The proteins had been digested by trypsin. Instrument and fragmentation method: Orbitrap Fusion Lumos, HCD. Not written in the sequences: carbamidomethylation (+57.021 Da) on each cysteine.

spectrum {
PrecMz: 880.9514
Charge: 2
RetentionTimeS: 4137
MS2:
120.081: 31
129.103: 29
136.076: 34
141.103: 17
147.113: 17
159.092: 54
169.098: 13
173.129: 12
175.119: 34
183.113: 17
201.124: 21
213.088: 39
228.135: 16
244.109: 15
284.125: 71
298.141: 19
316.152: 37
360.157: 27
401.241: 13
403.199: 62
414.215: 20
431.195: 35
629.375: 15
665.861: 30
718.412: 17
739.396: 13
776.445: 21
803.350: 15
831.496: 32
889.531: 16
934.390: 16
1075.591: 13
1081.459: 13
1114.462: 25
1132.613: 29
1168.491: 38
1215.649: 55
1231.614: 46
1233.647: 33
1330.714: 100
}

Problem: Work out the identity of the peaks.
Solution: 175.119 = y1, 629.375 = y6, 776.445 = y7, 889.531 = y8, 1075.591 = y10, 1132.613 = y11, 1330.714 = y13, 665.861 = y13^2, 739.396 = y14^2, 169.098 = b2, 284.125 = b3, 431.195 = b4, 1215.649 = y12-H2O, 141.103 = a2, 403.199 = a4, 213.088 = int PD, 360.157 = int PDF, 120.081 = F immonium

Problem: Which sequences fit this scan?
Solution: {"APDFPTGGEIFGIQGVR": 0.99}